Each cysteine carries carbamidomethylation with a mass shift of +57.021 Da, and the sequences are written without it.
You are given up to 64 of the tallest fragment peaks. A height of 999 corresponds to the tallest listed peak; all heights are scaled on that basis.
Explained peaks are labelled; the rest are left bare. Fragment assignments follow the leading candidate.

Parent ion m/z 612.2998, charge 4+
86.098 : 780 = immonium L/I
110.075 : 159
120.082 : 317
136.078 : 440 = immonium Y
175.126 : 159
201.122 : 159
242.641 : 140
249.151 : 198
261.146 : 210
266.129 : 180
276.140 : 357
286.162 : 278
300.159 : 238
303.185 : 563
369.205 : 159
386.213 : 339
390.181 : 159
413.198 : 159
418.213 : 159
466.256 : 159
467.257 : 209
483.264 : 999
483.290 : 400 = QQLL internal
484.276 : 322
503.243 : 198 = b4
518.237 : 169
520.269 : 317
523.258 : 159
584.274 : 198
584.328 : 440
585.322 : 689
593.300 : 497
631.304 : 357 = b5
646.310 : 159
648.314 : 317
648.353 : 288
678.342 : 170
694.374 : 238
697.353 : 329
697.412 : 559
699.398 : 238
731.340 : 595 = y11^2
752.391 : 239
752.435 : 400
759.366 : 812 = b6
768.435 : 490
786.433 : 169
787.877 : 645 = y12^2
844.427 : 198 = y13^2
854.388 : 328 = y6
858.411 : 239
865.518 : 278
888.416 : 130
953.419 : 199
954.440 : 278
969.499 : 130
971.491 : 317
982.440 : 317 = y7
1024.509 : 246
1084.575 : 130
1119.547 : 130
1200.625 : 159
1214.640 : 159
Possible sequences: {"IPEYQQLLNDIHQCYLDQR": 0.90}
Formula: C107H164N30O34S
Calculated monoisotopic mass: 2445.1747 Da
Precursor error: -1.9 ppm
Matched intensity: 26%
Bond coverage: 7 of 18
Source protein: Conserved oligomeric Golgi complex subunit 3 (COG3, Q96JB2)
Position in protein: 321-339
Protein's organism: Homo sapiens
Observed mass: 2445.170 Da
Residues the ladder does not order: I1-Y4, N9-H12, C14-R19

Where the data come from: Biological source: Homo sapiens. The sample: strain: 585A1 induced pluripotent stem cell line; material: cells. The protease here was trypsin. Data acquired on TripleTOF 5600.